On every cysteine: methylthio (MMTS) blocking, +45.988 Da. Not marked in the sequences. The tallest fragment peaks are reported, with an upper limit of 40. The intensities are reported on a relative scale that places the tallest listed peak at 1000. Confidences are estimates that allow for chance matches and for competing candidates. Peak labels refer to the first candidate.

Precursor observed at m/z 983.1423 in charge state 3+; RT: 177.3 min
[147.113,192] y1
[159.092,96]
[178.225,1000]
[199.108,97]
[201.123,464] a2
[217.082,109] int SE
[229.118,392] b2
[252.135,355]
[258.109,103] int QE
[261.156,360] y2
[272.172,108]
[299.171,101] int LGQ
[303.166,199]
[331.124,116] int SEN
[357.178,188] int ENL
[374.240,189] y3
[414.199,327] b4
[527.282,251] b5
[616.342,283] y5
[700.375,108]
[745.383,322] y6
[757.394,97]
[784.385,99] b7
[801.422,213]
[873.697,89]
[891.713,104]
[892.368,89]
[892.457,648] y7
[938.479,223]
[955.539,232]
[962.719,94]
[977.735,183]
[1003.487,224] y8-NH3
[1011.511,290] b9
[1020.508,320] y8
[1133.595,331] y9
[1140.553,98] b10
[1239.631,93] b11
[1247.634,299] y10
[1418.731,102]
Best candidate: DLGQLQENLEVSENMNLQFENQLNK
Assignment confidence: high
PTMs: none | Calculated monoisotopic mass: 2946.4029 Da | Error: +0.7 ppm | Share of listed intensity explained: 63% | Species: Mus musculus | Neutral mass: 2946.405 Da | Residues the ladder does not order: D1-L2, G3-Q4, Q6-E7, N8-L9, S12-M15, N21-Q22

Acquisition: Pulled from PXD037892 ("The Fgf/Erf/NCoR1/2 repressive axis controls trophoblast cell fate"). The sample was prepared from Mus musculus. The sample: strain: TSGFP trophoblast stem cell line; material: trophoblast stem cells; genotype: Tbl1x-3xFlag overexpression; treatment: PD0325901; dose: 3 µM; extract: anti-FLAG co-immunoprecipitation of nuclear extract, on-bead digest; method: Orbitrap Fusion Lumos. Proteolytic enzyme: trypsin. Tandem mass spectra were obtained by HCD.